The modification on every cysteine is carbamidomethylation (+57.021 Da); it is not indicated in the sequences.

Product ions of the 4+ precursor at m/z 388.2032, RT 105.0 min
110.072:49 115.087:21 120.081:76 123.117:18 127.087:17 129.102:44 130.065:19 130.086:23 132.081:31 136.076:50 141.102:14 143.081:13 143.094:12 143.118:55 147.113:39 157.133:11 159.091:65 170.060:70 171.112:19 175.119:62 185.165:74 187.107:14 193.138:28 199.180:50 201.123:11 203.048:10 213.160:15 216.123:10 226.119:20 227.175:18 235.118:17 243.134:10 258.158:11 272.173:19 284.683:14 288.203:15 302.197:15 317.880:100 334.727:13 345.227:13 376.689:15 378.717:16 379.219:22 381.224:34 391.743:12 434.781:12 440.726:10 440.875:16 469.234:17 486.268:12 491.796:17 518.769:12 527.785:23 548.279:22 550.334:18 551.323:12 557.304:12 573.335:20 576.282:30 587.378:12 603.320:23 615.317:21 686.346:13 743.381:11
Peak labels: 110.072 (imm(H)) | 129.102 (y1-H2O) | 130.086 (y1-NH3) | 136.076 (imm(Y)) | 147.113 (y1) | 159.091 (imm(W)) | 185.165 (a2) | 213.160 (b2) | 381.224 (y3) | 440.726 (y7²⁺) | 469.234 (y8²⁺) | 518.769 (y9²⁺) | 576.282 (y10²⁺) | 743.381 (y6)
Suggested sequence: VIWDVGHQAYPHK (very high, 99%)
PTMs: none
Formula: C73H104N20O18
Calculated mass: 1548.7837 Da
Matched intensity: 30%
Bonds covered: 8 of 12
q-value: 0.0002
Neutral mass: 1548.784 Da

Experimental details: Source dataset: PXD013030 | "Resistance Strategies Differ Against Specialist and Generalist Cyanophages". Sample details: organism: Synechococcus; treatment: cyanophage infection. The proteins had been digested by trypsin. Instrument and fragmentation method: Q Exactive, HCD.